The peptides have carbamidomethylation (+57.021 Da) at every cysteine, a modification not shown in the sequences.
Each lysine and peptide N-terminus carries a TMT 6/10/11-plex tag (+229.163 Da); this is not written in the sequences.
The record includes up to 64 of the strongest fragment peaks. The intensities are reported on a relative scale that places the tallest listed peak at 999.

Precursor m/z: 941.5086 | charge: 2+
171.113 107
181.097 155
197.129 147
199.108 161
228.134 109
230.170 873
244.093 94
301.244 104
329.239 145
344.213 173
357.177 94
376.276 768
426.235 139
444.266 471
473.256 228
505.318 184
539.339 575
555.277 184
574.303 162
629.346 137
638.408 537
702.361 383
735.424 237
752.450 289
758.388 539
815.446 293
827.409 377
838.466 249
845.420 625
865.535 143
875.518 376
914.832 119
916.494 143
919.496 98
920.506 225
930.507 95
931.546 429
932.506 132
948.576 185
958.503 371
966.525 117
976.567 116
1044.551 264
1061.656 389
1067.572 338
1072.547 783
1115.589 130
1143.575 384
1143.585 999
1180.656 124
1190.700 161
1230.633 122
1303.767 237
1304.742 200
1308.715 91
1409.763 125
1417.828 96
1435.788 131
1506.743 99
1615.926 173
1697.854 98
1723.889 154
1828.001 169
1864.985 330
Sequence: NETQITQWFEK
Confidence: 0.99
Modifications: only the fixed ones; Error: -0.6 ppm; Neutral mass: 1881.003 Da; Stretches of unproven order: none
What each peak is:
230.170 intact tag
344.213 b1
376.276 y1
473.256 b2
505.318 y2
574.303 b3
702.361 b4
815.446 b5
838.466 y4
916.494 b6
932.506 prec-H2O 2+
966.525 y5
1044.551 b7
1067.572 y6
1180.656 y7
1230.633 b8
1308.715 y8
1409.763 y9
1506.743 b10

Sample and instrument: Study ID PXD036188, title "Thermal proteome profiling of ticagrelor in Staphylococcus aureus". organism=Staphylococcus aureus. Two-dimensional thermal proteome profiling (temperature and ticagrelor concentration) was used to find proteins whose stability or abundance changes when Staphylococcus aureus lysate or live cells are exposed to the antiplatelet drug ticagrelor. This was part of a study of drug combinations in Gram-positive bacteria, where ticagrelor synergised with cationic antibiotics. Conditions of this sample: tmt mix: ticagrelor doses and temperatures (2D thermal proteome profiling). Protein digestion was performed with trypsin. Tandem mass spectra were obtained on Q Exactive.